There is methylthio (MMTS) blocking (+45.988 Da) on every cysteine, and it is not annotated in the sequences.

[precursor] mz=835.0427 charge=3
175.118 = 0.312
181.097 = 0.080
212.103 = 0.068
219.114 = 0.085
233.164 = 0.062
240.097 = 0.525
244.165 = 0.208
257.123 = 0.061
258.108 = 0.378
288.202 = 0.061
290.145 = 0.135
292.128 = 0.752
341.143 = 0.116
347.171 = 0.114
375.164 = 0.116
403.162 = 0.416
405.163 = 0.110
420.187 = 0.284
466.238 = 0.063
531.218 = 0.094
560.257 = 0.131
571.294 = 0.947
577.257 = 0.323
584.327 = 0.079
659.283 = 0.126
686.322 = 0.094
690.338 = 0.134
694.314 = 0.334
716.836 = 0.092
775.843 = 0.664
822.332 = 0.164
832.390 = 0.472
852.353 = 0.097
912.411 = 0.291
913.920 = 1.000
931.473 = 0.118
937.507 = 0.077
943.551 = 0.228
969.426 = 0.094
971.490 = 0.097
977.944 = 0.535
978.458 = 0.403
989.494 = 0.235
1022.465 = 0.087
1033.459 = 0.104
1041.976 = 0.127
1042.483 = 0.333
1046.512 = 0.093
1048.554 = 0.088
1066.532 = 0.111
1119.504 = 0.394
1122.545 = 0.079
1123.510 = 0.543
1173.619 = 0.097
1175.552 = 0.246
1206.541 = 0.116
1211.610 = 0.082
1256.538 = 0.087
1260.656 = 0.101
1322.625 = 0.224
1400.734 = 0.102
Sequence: EQYQQYIYGCIRPEDGHTTR
Assignment confidence: very strong, 99%
Molecular formula: C107H159N31O35S2
Calculated monoisotopic mass: 2502.1056 Da
Error: +0.3 ppm
Bonds covered: 11 of 19
From protein: DNA-directed RNA polymerase I subunit RPA190 (RPA190, P10964)
Neutral mass: 2502.106 Da
What each peak is: {"y1": 175.118, "b2-H2O": 240.097, "internal QQ": 257.123, "b2": 258.108, "internal QY": 292.128, "b3-H2O": 403.162, "internal QYQ": 420.187, "b4-H2O": 531.218, "y5": 571.294, "b5-H2O": 659.283, "y6": 686.322, "y12(2+)": 694.314, "y13(2+)": 775.843, "b6-H2O": 822.332, "y14(2+)": 832.390, "y8": 912.411, "y15(2+)": 913.920, "y16-NH3(2+)": 969.426, "y16(2+)": 977.944, "y17-NH3(2+)": 1033.459, "y17(2+)": 1041.976, "y18(2+)": 1123.510}

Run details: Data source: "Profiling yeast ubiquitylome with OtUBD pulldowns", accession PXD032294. Taxonomy: Saccharomyces cerevisiae. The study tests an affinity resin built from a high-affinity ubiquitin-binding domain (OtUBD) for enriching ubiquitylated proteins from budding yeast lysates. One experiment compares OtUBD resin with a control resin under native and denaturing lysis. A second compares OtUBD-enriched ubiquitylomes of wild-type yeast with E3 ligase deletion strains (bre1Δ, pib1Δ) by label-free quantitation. Recorded for this sample: material: whole cell lysate, affinity pulldown eluate; medium: YPD; time: mid-exponential phase. Protein digestion was performed with trypsin. The spectra were recorded on Q Exactive.